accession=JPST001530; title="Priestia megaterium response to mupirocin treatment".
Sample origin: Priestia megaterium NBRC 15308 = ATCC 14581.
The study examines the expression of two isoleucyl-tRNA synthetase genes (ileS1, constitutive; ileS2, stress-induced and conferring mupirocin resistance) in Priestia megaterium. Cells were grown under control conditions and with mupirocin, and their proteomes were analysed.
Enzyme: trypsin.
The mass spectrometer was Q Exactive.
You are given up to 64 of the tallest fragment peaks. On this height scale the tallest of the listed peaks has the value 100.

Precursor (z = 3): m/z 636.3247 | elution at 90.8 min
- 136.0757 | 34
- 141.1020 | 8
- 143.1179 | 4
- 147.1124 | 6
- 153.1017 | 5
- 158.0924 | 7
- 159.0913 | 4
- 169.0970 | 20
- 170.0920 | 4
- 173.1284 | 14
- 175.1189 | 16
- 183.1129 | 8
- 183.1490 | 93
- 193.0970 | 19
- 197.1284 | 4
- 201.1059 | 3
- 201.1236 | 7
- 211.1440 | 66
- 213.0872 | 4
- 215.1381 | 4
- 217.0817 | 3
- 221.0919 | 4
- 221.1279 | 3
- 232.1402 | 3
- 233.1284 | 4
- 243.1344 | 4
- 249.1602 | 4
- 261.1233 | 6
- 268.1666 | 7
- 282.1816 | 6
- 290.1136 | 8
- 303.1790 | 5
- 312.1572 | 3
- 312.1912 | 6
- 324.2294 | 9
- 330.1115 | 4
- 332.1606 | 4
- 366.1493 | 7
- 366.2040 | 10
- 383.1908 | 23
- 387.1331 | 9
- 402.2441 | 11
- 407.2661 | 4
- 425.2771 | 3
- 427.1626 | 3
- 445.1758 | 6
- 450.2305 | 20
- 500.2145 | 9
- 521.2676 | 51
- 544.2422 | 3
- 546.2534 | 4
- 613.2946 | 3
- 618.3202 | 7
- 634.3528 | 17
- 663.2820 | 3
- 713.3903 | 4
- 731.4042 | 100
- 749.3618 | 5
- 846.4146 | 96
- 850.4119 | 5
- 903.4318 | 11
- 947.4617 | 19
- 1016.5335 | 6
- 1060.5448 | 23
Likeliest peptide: LSEMGIYPAVDPLASTSR (confidence 90%)
Modified residues: none | Elemental formula: C83H135N21O28S | Calculated monoisotopic mass: 1905.9506 Da | Explained intensity: 39% | Bond coverage: 7 of 17 | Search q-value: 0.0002 | Protein: ATP synthase subunit beta (atpD, A0A0B6ASD8) | Protein's organism: Priestia megaterium | Measured neutral mass: 1905.952 Da | Residues whose order the peaks leave open: L1-S2, E3-P8, A9-D11, S15-S17
Explained peaks:
- 136.0757 | 34 = immonium Y
- 141.1020 | 8 = unknown
- 143.1179 | 4 = unknown
- 147.1124 | 6 = unknown
- 153.1017 | 5 = unknown
- 158.0924 | 7 = y(1)-NH3+
- 159.0913 | 4 = unknown
- 169.0970 | 20 = unknown
- 170.0920 | 4 = unknown
- 173.1284 | 14 = a(2)+
- 175.1189 | 16 = y(1)+
- 183.1129 | 8 = b(2)-H2O+
- 183.1490 | 93 = unknown
- 193.0970 | 19 = unknown
- 197.1284 | 4 = unknown
- 201.1059 | 3 = unknown
- 201.1236 | 7 = b(2)+
- 211.1440 | 66 = unknown
- 213.0872 | 4 = unknown
- 215.1381 | 4 = unknown
- 217.0817 | 3 = unknown
- 221.0919 | 4 = unknown
- 221.1279 | 3 = unknown
- 232.1402 | 3 = unknown
- 233.1284 | 4 = unknown
- 243.1344 | 4 = unknown
- 249.1602 | 4 = unknown
- 261.1233 | 6 = unknown
- 268.1666 | 7 = int PAV
- 282.1816 | 6 = int PLA
- 290.1136 | 8 = unknown
- 303.1790 | 5 = unknown
- 312.1572 | 3 = b(3)-H2O+
- 312.1912 | 6 = unknown
- 324.2294 | 9 = unknown
- 330.1115 | 4 = unknown
- 332.1606 | 4 = int YPA
- 366.1493 | 7 = unknown
- 366.2040 | 10 = y(7)++
- 383.1908 | 23 = int PAVD
- 387.1331 | 9 = unknown
- 402.2441 | 11 = unknown
- 407.2661 | 4 = unknown
- 425.2771 | 3 = unknown
- 427.1626 | 3 = unknown
- 445.1758 | 6 = unknown
- 450.2305 | 20 = y(4)+
- 500.2145 | 9 = b(5)-H2O+
- 521.2676 | 51 = y(5)+
- 544.2422 | 3 = unknown
- 546.2534 | 4 = unknown
- 613.2946 | 3 = unknown
- 618.3202 | 7 = unknown
- 634.3528 | 17 = y(6)+
- 663.2820 | 3 = unknown
- 713.3903 | 4 = y(7)-H2O+
- 731.4042 | 100 = y(7)+
- 749.3618 | 5 = unknown
- 846.4146 | 96 = unknown
- 850.4119 | 5 = unknown
- 903.4318 | 11 = unknown
- 947.4617 | 19 = unknown
- 1016.5335 | 6 = y(10)+
- 1060.5448 | 23 = unknown